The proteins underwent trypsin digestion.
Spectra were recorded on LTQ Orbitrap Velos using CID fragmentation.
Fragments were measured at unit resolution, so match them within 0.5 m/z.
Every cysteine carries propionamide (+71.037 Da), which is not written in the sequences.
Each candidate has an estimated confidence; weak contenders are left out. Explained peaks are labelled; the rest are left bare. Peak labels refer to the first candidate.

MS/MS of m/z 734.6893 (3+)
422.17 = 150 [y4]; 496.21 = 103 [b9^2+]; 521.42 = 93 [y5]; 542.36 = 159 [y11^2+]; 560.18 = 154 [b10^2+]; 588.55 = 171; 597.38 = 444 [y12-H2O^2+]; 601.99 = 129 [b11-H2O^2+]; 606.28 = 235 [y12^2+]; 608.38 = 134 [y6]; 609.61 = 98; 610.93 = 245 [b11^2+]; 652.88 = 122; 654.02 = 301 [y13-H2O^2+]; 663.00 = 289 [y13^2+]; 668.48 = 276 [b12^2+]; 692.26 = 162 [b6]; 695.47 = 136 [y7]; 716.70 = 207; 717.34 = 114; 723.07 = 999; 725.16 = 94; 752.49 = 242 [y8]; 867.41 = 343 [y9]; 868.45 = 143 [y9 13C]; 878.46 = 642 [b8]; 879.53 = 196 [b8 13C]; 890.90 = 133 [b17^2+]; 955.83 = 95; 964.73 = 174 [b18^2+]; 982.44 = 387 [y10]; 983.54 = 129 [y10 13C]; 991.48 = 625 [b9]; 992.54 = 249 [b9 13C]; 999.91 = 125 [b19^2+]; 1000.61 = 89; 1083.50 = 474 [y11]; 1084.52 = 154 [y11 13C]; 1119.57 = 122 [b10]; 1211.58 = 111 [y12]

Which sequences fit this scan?
LDDKGYSVIQTDDGSSVFAGK (secure, 99%)

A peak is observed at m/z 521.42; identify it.
Peak m/z 521.42 -> y5: the last 5 residues (VFAGK), charge 1+.